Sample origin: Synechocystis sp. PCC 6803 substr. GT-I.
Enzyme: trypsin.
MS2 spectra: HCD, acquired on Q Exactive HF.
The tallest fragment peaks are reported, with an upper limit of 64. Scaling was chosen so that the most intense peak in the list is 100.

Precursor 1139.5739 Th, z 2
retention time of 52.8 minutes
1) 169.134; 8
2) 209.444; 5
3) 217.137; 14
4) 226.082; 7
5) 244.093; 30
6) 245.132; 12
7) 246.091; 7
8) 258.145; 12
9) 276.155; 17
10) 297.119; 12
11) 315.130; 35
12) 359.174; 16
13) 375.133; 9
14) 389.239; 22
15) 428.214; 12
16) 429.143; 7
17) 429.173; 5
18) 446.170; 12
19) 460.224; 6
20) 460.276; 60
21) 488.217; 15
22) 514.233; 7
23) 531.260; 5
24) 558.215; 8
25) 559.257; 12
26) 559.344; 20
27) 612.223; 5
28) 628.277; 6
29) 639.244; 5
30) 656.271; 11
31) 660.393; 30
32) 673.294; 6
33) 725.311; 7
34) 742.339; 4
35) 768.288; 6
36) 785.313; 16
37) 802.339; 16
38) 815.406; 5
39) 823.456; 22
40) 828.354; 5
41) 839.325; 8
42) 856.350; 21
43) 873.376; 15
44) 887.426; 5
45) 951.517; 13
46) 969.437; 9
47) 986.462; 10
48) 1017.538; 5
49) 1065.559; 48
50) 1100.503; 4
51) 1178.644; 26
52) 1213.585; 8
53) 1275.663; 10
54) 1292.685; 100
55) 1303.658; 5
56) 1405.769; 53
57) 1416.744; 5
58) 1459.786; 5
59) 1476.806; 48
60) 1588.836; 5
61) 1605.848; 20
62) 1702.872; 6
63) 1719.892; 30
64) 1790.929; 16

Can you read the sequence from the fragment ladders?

With a charge of 2+, the precursor at m/z 1139.5739 amounts to 2277.133 Da as a neutral molecule.

y ladder, starting at 19.018 for water plus a proton, read from the C-terminus:
y2 276.155: +257.137 = a gap that fits E + K, or R + T (order open)
y3 389.239: +113.084 = L/I
y4 460.276: +71.037 = A
y5 559.344: +99.068 = V
y6 660.393: +101.049 = T
y7 823.456: +163.063 = Y
y8 951.517: +128.061 = Q
y9 1065.559: +114.042 = N
y10 1178.644: +113.085 = L/I
y11 1292.685: +114.041 = N
y12 1405.769: +113.084 = L/I
y13 1476.806: +71.037 = A
y14 1605.848: +129.042 = E
y15 1719.892: +114.044 = N
y16 1790.929: +71.037 = A
From the final y ion to the full peptide (MH+): 487.21 = an open gap

Reading the b ions from the N-terminus, with a proton (1.007) as the start:
b2 245.132: +244.125 = a gap that fits F + P, or L/I + M (order open)
b3 359.174: +114.042 = N
b4 488.217: +129.043 = E
b5 559.257: +71.040 = A
b6 673.294: +114.037 = N
b7 802.339: +129.045 = E
b8 873.376: +71.037 = A
b9 986.462: +113.086 = L/I
b10 1100.503: +114.041 = N
b11 1213.585: +113.082 = L/I

Partial sequence: [244.125]NEANEALNLNQYTVAL[257.137]. Read L as L or I.

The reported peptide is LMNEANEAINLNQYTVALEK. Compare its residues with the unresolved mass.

Gap 244.125 -> LM (244.125)
Gap 257.137 -> EK (257.138)
Total: 2277.131 Da calculated, 2277.133 Da from the precursor.

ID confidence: confident, 99%
Ions assigned: {"217.137": "a2+", "226.082": "int(NE-H2O)", "244.093": "int(NE)", "245.132": "b2+", "246.091": "int(MN)", "258.145": "y2-H2O+", "276.155": "y2+", "297.119": "int(NEA-H2O)", "315.130": "int(NEA)", "359.174": "b3+", "375.133": "int(MNE)", "389.239": "y3+", "428.214": "int(NEAI)", "429.173": "int(NEAN)", "446.170": "int(MNEA)", "460.224": "a4+", "460.276": "y4+", "488.217": "b4+", "531.260": "a5+", "559.257": "b5+", "559.344": "y5+", "656.271": "b6-NH3+", "660.393": "y6+", "673.294": "b6+", "785.313": "b7-NH3+", "802.339": "b7+", "823.456": "y7+", "856.350": "b8-NH3+", "873.376": "b8+", "951.517": "y8+", "969.437": "b9-NH3+", "986.462": "b9+", "1065.559": "y9+", "1100.503": "b10+", "1178.644": "y10+", "1213.585": "b11+", "1275.663": "y11-NH3+", "1292.685": "y11+", "1405.769": "y12+", "1459.786": "y13-NH3+", "1476.806": "y13+", "1605.848": "y14+", "1702.872": "y15-NH3+", "1719.892": "y15+", "1790.929": "y16+"}